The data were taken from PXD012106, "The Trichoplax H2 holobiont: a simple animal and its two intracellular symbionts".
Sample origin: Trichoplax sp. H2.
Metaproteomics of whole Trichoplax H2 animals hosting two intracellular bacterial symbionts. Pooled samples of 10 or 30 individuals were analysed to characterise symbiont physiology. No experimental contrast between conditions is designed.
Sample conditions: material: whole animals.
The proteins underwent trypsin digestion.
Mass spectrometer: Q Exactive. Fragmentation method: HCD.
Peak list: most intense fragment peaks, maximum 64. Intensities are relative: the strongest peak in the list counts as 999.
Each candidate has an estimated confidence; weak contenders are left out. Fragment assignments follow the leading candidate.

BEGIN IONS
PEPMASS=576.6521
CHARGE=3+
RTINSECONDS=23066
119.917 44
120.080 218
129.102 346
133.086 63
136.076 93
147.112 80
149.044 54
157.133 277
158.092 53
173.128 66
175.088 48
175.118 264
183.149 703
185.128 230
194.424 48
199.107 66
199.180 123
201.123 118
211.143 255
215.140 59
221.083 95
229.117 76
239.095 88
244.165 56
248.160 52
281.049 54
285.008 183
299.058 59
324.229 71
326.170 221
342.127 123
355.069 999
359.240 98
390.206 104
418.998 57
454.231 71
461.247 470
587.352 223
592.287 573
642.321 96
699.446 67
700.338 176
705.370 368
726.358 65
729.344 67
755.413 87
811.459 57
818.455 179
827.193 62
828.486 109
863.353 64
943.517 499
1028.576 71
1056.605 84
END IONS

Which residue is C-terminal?
Arginine (R)

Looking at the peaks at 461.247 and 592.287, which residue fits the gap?
Between the peaks lies a gap of 131.040, matching methionine (M), for which the residue mass is 131.040.

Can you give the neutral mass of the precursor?
A neutral mass of 1726.934 Da follows from (m/z − 1.00728) × 3.

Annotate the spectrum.
y1 +R 175.118, y3 +TN 390.206, y4 +A 461.247, y5 +M 592.287, y6 +I 705.370, y7 +L 818.455, y9 +PI 1028.576, b2 +AL 185.128, b7 700.338, y1-NH3 158.092, a2 157.133, internal-PIL 324.229

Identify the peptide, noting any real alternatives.
ALESDLAPILIMATNR
ID confidence: high, 99%
Also possible: none

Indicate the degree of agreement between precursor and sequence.
Calc. m/z 576.6502, error +3.3 ppm.

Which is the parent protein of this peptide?
RuvB-like helicase (TRIADDRAFT_36940, B3RKS2, Trichoplax adhaerens), residues 316 to 331.

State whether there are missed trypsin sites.
Count: 0.

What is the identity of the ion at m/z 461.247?
You are looking at y4 at m/z 461.247, which corresponds to the last 4 residues (ATNR), charge 1+.